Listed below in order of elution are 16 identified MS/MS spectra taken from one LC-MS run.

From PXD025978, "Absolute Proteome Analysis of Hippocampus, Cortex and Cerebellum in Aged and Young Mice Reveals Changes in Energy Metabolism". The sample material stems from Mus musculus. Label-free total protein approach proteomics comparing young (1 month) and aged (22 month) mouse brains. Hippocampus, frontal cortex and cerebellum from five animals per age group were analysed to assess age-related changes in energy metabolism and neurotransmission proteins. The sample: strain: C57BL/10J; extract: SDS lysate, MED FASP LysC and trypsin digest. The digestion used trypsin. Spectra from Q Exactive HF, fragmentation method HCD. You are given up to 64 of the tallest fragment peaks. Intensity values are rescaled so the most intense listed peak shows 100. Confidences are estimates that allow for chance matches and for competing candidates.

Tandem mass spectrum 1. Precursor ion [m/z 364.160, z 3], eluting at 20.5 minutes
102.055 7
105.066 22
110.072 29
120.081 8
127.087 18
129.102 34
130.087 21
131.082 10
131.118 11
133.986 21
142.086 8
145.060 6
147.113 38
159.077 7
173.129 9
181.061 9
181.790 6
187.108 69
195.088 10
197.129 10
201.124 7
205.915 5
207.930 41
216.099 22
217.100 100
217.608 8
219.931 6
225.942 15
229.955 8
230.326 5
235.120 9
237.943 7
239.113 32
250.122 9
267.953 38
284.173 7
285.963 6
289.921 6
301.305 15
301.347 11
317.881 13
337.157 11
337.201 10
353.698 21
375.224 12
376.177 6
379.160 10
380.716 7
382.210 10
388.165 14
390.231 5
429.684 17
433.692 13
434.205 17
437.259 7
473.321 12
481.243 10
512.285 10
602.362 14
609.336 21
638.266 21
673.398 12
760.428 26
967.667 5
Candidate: DVTHTCPSCK
Assignment confidence: confident, 99%
Next best: none close
Modified residues: none
Elemental formula: C43H71N13O16S2
Bonds covered: 6 of 9
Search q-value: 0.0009
Organism: Mus musculus
What each peak is:
110.072: H immonium
129.102: y_1-H2O
130.087: y_1-NH3
147.113: y_1
187.108: a_2
217.608: y_4(2+)
250.122: y_2
337.157: y_3
379.160: y_7-H2O(2+)
388.165: y_7(2+)
429.684: y_8-H2O(2+)
434.205: y_4
638.266: y_6
Further peaks fit a co-eluting peptide: SQISAEARVK (3+, m/z 363.54): b_2 216.099, y_4 473.321, y_5 602.362, y_6 673.398, y_7 760.428

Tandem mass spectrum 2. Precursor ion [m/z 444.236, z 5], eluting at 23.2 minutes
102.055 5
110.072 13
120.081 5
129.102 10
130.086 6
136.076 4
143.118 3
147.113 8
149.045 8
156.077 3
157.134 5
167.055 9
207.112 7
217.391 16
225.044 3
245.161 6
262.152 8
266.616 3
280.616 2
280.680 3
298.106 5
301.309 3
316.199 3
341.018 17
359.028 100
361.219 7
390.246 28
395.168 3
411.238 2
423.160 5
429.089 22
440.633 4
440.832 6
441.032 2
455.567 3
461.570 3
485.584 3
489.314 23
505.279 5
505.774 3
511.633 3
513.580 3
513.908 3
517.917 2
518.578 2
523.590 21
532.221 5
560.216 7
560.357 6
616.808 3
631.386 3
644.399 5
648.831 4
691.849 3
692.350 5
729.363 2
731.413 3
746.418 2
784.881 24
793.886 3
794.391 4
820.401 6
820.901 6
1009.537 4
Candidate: ESSHHPLQRQLSADAAVSRK
Assignment confidence: fairly confident, 90%
Next best: none close
Modified residues: none
Elemental formula: C92H153N33O31
Bonds covered: 6 of 19
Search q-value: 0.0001
Organism: Mus musculus
What each peak is:
102.055: a_1
110.072: H immonium
129.102: y_1-H2O
130.086: y_1-NH3
147.113: y_1
245.161: y_4(2+)
280.616: b_5-H2O(2+)
280.680: y_5(2+)
316.199: y_6(2+)
390.246: y_3
423.160: b_4-H2O
440.633: prec-H2O(5+)
440.832: prec-NH3(5+)
441.032: prec-NH3(5+) iso1
489.314: y_4
560.216: b_5-H2O
560.357: y_5
631.386: y_6
648.831: b_11-NH3(2+)
691.849: b_12-H2O(2+)
692.350: b_12-NH3(2+)
746.418: y_7
784.881: b_14-H2O(2+)
793.886: b_14(2+)
794.391: b_14(2+) iso1
820.401: b_15-H2O(2+)
820.901: b_15-NH3(2+)

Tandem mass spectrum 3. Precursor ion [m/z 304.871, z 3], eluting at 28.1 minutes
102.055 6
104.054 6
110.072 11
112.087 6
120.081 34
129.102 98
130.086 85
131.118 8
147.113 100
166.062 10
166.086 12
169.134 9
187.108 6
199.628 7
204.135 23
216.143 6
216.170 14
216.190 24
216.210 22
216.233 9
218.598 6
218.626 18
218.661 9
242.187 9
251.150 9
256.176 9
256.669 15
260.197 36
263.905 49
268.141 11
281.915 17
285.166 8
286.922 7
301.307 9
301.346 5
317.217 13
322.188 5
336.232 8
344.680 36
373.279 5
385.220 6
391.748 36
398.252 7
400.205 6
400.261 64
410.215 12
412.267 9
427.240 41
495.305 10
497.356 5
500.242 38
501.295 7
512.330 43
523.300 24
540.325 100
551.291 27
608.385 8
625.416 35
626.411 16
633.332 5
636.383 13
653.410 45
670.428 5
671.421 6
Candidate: LQRAAILK
Assignment confidence: confident, 99%
Next best: none close
Modified residues: none
Elemental formula: C41H77N13O10
Bonds covered: 6 of 7
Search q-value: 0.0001
What each peak is:
112.087: R-NH3 immonium
129.102: y_1-H2O
130.086: y_1-NH3
147.113: y_1
199.628: b_3(2+)
242.187: y_2-H2O
260.197: y_2
336.232: y_6(2+)
373.279: y_3
391.748: y_7-NH3(2+)
398.252: b_3
400.261: y_7(2+)
412.267: internal RAAI
427.240: internal QRAA
512.330: a_5
523.300: b_5-NH3
540.325: b_5
625.416: a_6
636.383: b_6-NH3
653.410: b_6

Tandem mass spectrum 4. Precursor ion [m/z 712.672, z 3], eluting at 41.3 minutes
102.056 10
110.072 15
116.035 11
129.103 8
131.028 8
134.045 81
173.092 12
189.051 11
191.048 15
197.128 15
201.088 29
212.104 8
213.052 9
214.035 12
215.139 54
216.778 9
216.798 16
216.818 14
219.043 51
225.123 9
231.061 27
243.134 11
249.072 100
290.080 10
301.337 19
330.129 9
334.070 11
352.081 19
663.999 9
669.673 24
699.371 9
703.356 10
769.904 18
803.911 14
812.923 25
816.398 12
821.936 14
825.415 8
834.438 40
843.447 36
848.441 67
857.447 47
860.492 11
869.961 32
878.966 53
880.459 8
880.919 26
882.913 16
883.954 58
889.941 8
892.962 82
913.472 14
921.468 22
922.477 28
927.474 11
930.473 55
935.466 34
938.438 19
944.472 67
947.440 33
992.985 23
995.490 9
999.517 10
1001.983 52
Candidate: ELETLRSQGQVRGTSAACDD
Assignment confidence: fairly confident, 90%
Next best: none close
Modified residues: none
Elemental formula: C84H142N28O35S
Bonds covered: 7 of 19
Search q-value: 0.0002
Organism: Mus musculus
What each peak is:
102.056: a_1
116.035: y_1-H2O
134.045: y_1
191.048: internal CD-CO
215.139: a_2
219.043: internal CD
225.123: b_2-H2O
231.061: y_2-H2O
243.134: b_2
249.072: y_2
290.080: internal ACD
334.070: y_3-H2O
352.081: y_3
769.904: b_14-NH3(2+)
812.923: b_15-H2O(2+)
821.936: b_15(2+)
848.441: b_16-H2O(2+)
857.447: b_16(2+)
882.913: y_17(2+)
883.954: b_17-H2O(2+)
892.962: b_17(2+)
935.466: b_18-H2O(2+)
938.438: y_18-H2O(2+)
944.472: b_18(2+)
947.440: y_18(2+)
992.985: b_19-H2O(2+)
1001.983: b_19(2+)

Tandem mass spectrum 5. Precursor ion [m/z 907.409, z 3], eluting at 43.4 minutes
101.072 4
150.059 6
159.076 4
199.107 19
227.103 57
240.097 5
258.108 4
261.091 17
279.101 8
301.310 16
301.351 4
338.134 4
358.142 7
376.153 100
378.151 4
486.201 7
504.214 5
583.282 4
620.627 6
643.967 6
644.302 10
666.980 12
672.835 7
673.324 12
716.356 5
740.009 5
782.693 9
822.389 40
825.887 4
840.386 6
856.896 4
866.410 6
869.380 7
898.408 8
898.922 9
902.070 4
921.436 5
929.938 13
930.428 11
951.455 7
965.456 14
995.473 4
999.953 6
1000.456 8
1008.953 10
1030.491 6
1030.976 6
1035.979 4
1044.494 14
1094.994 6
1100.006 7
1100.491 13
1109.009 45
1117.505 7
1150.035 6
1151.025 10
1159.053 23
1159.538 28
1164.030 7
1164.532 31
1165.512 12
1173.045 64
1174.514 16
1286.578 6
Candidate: QRTNFHQRFESPDSQASAEQPEM
Assignment confidence: confident, 99%
Next best: none close
Modified residues: none
Elemental formula: C113H170N36O41S
Bonds covered: 11 of 22
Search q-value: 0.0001
Organism: Mus musculus
What each peak is:
101.072: a_1
150.059: y_1
159.076: internal AS
199.107: internal PE-CO
227.103: internal PE
240.097: internal EQ-H2O
258.108: internal EQ
261.091: y_2-H2O
279.101: y_2
358.142: y_3-H2O
376.153: y_3
486.201: y_4-H2O
504.214: y_4
672.835: b_10(2+)
716.356: b_11(2+)
822.389: b_13(2+)
856.896: b_14-H2O(2+)
921.436: b_15-NH3(2+)
929.938: b_15(2+)
965.456: b_16(2+)
999.953: b_17-H2O(2+)
1000.456: b_17-NH3(2+)
1008.953: b_17(2+)
1035.979: b_18-NH3(2+)
1044.494: b_18(2+)
1100.006: b_19-H2O(2+)
1100.491: b_19-NH3(2+)
1109.009: b_19(2+)
1164.030: b_20-H2O(2+)
1164.532: b_20-NH3(2+)
1173.045: b_20(2+)

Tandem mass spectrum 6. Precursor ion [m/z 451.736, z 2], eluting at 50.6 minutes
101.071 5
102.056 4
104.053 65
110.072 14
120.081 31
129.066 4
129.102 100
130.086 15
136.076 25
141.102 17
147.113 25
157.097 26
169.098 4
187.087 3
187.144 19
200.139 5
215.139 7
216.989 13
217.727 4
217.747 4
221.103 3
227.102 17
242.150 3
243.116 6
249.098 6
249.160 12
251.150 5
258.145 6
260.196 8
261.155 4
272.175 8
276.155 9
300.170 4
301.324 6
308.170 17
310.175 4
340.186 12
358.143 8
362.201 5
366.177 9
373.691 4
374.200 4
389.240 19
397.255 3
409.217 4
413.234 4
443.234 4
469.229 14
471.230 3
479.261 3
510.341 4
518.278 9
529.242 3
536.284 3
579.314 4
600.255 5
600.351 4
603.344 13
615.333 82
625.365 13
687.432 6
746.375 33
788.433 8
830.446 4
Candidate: GVMPELEK
Assignment confidence: confident, 99%
Next best: none close
Modified residues: none
Elemental formula: C39H67N9O13S
Bonds covered: 6 of 7
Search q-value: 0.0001
Organism: Mus musculus
What each peak is:
102.056: E immonium
104.053: M immonium
129.102: a_2
130.086: y_1-NH3
147.113: y_1
157.097: b_2
227.102: internal PE
258.145: y_2-H2O
276.155: y_2
308.170: y_5(2+)
340.186: internal PEL
358.143: internal MPE
373.691: y_6(2+)
389.240: y_3
469.229: internal PELE
471.230: internal MPEL
518.278: y_4
615.333: y_5
746.375: y_6

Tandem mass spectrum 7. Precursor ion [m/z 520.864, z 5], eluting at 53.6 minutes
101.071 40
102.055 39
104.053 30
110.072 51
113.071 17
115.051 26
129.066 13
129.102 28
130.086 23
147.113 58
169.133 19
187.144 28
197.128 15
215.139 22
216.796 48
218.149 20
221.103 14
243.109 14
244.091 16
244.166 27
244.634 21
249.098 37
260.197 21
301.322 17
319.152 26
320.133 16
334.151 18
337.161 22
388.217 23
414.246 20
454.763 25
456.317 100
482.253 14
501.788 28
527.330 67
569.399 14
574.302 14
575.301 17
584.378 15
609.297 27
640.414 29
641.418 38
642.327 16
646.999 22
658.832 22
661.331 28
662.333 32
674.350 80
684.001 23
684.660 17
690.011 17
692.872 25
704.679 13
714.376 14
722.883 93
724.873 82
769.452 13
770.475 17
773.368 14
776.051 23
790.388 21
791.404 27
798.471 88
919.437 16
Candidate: QHAPVEIDEHPCIEVRVDRETK
Assignment confidence: fairly confident, 90%
Next best: none close
Modified residues: none
Elemental formula: C110H178N34O37S
Bonds covered: 9 of 21
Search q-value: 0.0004
Organism: Mus musculus
What each peak is:
101.071: a_1
102.055: E immonium
110.072: H immonium
129.102: y_1-H2O
130.086: y_1-NH3
147.113: y_1
249.098: b_2-NH3
319.152: b_3-H2O
320.133: b_3-NH3
337.161: b_3
482.253: y_12(3+)
501.788: y_8(2+)
609.297: y_15(3+)
646.999: y_16(3+)
662.333: b_6
674.350: y_11(2+)
690.011: b_18(3+)
714.376: y_12-NH3(2+)
722.883: y_12(2+)
791.404: y_13(2+)
Further peaks fit a co-eluting peptide: GGQDNIPVLK (2+, m/z 520.79): b_2 115.051, b_3 243.109, y_2 260.197, y_4 456.317, y_5 569.399, y_7 798.471

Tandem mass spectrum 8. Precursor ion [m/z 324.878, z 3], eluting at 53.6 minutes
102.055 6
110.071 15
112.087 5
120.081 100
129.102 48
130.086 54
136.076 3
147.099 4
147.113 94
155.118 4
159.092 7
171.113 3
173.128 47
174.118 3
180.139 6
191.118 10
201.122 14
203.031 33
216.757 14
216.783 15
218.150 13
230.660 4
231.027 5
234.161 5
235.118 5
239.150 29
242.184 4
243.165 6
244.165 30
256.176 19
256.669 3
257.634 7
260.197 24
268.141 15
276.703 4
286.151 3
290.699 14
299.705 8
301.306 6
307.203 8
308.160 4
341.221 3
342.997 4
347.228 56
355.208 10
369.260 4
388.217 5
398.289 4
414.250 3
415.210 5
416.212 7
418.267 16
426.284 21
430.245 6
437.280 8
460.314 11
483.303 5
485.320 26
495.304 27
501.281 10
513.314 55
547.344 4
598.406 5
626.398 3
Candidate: VRLGSLSLK
Assignment confidence: confident, 99%
Next best: none close
Modified residues: none
Elemental formula: C43H81N13O12
Bonds covered: 8 of 8
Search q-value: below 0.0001
Organism: Mus musculus
What each peak is:
112.087: R-NH3 immonium
120.081: b_2-NH3(2+)
129.102: y_1-H2O
130.086: y_1-NH3
147.113: y_1
171.113: internal LG
173.128: internal SL-CO
174.118: y_3(2+)
201.122: internal SL
230.660: y_4(2+)
239.150: b_2-NH3
242.184: y_2-H2O
256.176: b_2
260.197: y_2
347.228: y_3
369.260: b_3
398.289: a_4
426.284: b_4
437.280: y_8(2+)
460.314: y_4
485.320: a_5
495.304: b_5-H2O
513.314: b_5
547.344: y_5
598.406: a_6
626.398: b_6

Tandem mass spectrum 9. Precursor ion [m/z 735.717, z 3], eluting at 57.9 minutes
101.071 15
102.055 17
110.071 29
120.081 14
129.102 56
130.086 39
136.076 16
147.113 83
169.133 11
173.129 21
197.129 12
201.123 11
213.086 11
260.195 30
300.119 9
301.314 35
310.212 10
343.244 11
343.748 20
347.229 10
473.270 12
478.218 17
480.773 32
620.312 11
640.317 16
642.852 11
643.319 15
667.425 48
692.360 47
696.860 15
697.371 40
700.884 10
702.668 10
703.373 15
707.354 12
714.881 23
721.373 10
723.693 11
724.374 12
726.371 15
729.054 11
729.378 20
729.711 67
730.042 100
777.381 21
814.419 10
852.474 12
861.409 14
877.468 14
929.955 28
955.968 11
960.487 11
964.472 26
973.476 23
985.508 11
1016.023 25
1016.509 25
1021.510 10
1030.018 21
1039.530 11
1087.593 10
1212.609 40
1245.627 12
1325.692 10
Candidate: DRRYAGLKPEELPTCESLK
Assignment confidence: fairly confident, 90%
Next best: none close
Modified residues: none
Elemental formula: C95H157N27O31S
Bonds covered: 6 of 18
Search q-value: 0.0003
Organism: Mus musculus
What each peak is:
102.055: E immonium
129.102: y_1-H2O
130.086: y_1-NH3
136.076: Y immonium
147.113: y_1
260.195: y_2
347.229: y_3
480.773: b_8(2+)
697.371: y_18(3+)
714.881: b_12(2+)
729.711: prec-H2O(3+)
730.042: prec-NH3(3+)
777.381: y_7
929.955: b_16(2+)
964.472: b_17-H2O(2+)
973.476: b_17(2+)
1021.510: b_18-NH3(2+)
1030.018: b_18(2+)

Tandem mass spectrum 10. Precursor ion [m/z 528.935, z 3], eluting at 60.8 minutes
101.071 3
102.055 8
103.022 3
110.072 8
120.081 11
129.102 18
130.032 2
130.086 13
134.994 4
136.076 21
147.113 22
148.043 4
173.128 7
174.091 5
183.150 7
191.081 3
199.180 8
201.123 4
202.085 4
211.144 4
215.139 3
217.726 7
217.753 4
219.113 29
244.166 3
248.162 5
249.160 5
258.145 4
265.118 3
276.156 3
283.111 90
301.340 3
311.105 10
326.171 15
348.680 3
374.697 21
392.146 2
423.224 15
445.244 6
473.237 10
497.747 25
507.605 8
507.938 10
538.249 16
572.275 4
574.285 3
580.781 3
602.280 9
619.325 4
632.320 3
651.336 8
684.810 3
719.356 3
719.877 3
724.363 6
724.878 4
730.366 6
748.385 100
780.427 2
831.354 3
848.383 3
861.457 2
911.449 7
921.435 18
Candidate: M[Oxidation]GVRTYLEEELTK
Assignment confidence: fairly confident, 90%
Next best: none close
Modified residues: oxidation on M1
Elemental formula: C68H113N17O24S
Bonds covered: 5 of 12
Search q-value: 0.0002
What each peak is:
102.055: E immonium
129.102: y_1-H2O
130.086: y_1-NH3
136.076: Y immonium
147.113: y_1
248.162: y_2
374.697: y_6(2+)
507.605: prec-CH4SO(3+)
507.938: prec-CH4SO(3+) iso1
619.325: y_5
730.366: y_6-H2O
748.385: y_6
861.457: y_7
Further peaks fit a co-eluting peptide: M[Oxidation]YPIDFEK (2+, m/z 529.75): y_2 276.156, b_2 311.105, y_3 423.224, y_4 538.249, y_5 651.336, y_7 911.449

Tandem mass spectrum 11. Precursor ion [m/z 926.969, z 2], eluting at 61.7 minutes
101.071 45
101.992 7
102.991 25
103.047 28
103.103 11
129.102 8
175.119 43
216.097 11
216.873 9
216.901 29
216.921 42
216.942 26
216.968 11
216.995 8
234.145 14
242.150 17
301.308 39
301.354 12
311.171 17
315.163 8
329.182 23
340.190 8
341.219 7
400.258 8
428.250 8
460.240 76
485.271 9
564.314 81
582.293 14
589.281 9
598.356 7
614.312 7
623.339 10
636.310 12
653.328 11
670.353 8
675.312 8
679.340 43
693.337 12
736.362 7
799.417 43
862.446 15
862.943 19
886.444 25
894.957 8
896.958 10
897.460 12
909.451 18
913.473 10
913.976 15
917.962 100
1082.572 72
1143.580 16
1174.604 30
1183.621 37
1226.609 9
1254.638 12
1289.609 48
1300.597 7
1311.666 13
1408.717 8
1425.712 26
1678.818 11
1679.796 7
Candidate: EIQGHQPRIDDIFER
Assignment confidence: fairly confident, 90%
Next best: none close
Modified residues: none
Elemental formula: C80H125N25O26
Bonds covered: 6 of 14
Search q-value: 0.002
Organism: Mus musculus
What each peak is:
101.071: Q immonium
175.119: y_1
564.314: y_4
636.310: b_11-H2O(2+)
679.340: y_5
693.337: b_6
862.446: y_14(2+)
862.943: y_14(2+) iso1
917.962: prec-H2O(2+)
1143.580: y_9-NH3
1174.604: b_10
1425.712: y_11
1678.818: b_14

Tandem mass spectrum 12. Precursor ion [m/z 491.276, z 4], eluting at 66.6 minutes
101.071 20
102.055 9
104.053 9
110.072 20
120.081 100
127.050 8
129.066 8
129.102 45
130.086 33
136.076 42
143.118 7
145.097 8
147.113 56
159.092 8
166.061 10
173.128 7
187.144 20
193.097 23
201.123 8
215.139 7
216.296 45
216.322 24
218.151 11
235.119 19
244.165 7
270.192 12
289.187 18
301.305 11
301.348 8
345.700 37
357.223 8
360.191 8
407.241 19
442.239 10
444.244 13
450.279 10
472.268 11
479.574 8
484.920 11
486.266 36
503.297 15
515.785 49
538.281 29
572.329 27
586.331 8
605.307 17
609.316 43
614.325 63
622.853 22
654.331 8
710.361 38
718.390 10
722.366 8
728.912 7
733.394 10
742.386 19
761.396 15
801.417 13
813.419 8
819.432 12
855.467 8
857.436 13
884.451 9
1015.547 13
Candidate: GDLRYITISGNRVIDAAK
Assignment confidence: confident, 99%
Next best: none close
Modified residues: none
Elemental formula: C85H144N26O27
Bonds covered: 9 of 17
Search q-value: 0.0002
Organism: Mus musculus
What each peak is:
129.102: y_1-H2O
130.086: y_1-NH3
136.076: Y immonium
145.097: y_3(2+)
147.113: y_1
201.123: y_2-NH3
218.151: y_2
289.187: y_3
442.239: b_4
472.268: y_9(2+)
515.785: y_10(2+)
572.329: y_11(2+)
605.307: b_5
622.853: y_12(2+)
718.390: b_6
801.417: b_7-H2O
819.432: b_7

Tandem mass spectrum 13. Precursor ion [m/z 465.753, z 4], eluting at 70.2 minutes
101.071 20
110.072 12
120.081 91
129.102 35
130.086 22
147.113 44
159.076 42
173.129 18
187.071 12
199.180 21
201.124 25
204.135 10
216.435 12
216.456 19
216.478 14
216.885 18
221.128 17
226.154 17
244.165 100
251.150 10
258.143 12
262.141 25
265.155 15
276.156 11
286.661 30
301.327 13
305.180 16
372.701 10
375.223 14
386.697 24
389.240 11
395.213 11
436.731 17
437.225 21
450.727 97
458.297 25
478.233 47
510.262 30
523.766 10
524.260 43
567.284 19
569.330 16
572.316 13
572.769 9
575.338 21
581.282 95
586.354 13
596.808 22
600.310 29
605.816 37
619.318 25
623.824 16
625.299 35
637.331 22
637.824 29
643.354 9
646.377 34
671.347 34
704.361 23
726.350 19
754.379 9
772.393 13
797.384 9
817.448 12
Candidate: DRRNMVQFNLQTLPK
Assignment confidence: confident, 99%
Next best: none close
Modified residues: none
Elemental formula: C80H134N26O23S
Bonds covered: 8 of 14
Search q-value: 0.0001
Organism: Mus musculus
What each peak is:
101.071: Q immonium
120.081: F immonium
129.102: y_1-H2O
130.086: y_1-NH3
147.113: y_1
226.154: y_2-H2O
244.165: y_2
386.697: b_6(2+)
450.727: b_7(2+)
458.297: y_4
524.260: b_8(2+)
569.330: y_5-NH3
572.769: b_9-NH3(2+)
581.282: b_9(2+)
586.354: y_5
637.824: b_10(2+)
754.379: b_6-H2O
772.393: b_6
Further peaks fit a co-eluting peptide: IHGEISIASVIEK (3+, m/z 465.93): b_2 251.150, y_2 276.156, y_3 389.240, y_5 575.338, b_6 637.331, y_6 646.377

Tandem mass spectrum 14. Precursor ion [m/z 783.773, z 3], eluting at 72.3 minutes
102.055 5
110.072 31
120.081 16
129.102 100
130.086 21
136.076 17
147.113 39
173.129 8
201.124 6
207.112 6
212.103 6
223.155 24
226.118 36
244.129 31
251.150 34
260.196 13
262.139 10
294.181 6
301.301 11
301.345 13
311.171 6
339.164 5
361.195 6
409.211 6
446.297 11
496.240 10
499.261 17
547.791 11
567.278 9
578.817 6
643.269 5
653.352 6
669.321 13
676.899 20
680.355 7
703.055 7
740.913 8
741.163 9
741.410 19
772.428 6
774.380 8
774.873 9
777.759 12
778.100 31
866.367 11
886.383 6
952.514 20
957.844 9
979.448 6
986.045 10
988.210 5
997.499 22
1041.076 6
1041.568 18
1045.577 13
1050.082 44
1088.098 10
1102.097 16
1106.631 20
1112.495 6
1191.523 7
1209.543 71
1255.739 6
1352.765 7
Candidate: HLQEGRLYPPLNTIRDVSLK
Assignment confidence: fairly confident, 90%
Next best: none close
Modified residues: none
Elemental formula: C105H173N31O30
Bonds covered: 9 of 19
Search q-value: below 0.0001
Organism: Mus musculus
What each peak is:
102.055: E immonium
110.072: H immonium
129.102: y_1-H2O
130.086: y_1-NH3
136.076: Y immonium
147.113: y_1
173.129: internal SL-CO
201.124: internal SL
223.155: a_2
251.150: b_2
260.196: y_2
361.195: b_6(2+)
409.211: b_7-NH3(2+)
446.297: y_4
499.261: b_8(2+)
547.791: b_9(2+)
676.899: y_12(2+)
777.759: prec-H2O(3+)
778.100: prec-NH3(3+)
952.514: b_16(2+)
986.045: y_17(2+)
1041.076: y_18-H2O(2+)
1041.568: y_18-NH3(2+)
1045.577: b_18(2+)
1050.082: y_18(2+)
1102.097: b_19(2+)
1106.631: y_19(2+)
1255.739: y_11
1352.765: y_12

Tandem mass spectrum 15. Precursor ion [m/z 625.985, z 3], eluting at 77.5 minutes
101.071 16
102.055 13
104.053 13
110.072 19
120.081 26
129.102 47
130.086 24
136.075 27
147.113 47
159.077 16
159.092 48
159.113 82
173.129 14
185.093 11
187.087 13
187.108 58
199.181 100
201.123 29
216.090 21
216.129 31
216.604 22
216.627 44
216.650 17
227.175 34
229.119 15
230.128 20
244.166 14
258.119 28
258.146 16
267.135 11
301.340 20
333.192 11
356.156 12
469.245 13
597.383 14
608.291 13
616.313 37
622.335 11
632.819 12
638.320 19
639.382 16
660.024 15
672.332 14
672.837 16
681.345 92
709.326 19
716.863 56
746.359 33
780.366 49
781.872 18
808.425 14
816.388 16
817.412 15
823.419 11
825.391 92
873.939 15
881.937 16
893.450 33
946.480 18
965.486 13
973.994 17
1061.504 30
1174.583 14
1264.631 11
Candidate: SVAWAPSGNLLATCSRDK
Assignment confidence: confident, 99%
Next best: none close
Modified residues: none
Elemental formula: C80H130N24O26S
Bonds covered: 9 of 17
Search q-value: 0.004
Organism: Mus musculus
What each peak is:
129.102: y_1-H2O
130.086: y_1-NH3
147.113: y_1
159.092: W immonium
159.113: a_2
187.108: b_2
258.146: b_3
356.156: internal PSGN
632.819: y_12(2+)
672.837: y_13-NH3(2+)
681.345: y_13(2+)
709.326: y_6
716.863: y_14(2+)
780.366: y_7
893.450: y_8
965.486: b_10-H2O
1264.631: y_12

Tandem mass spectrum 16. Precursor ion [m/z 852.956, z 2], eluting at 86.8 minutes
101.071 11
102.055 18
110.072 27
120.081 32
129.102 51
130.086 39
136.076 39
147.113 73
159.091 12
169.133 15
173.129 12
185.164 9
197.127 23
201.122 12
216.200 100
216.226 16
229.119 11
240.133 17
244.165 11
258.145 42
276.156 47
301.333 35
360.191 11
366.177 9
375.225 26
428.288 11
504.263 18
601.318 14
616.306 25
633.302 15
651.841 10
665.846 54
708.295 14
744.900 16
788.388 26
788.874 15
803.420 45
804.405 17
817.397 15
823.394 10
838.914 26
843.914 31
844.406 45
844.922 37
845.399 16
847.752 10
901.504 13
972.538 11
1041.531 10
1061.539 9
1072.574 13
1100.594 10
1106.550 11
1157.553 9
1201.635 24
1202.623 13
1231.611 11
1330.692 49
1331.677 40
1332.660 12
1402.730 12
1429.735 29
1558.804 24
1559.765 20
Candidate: VPYIVRQCIEEVEK
Assignment confidence: confident, 99%
Next best: none close
Modified residues: none
Elemental formula: C76H125N19O23S
Bonds covered: 8 of 13
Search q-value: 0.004
Organism: Mus musculus
What each peak is:
101.071: Q immonium
102.055: E immonium
129.102: y_1-H2O
130.086: y_1-NH3
136.076: Y immonium
147.113: y_1
169.133: a_2
197.127: b_2
258.145: y_2-H2O
276.156: y_2
360.191: b_3
375.225: y_3
504.263: y_4
601.318: b_10(2+)
633.302: y_5
665.846: b_11(2+)
803.420: y_13(2+)
1201.635: b_10
1330.692: b_11
1429.735: b_12
1558.804: b_13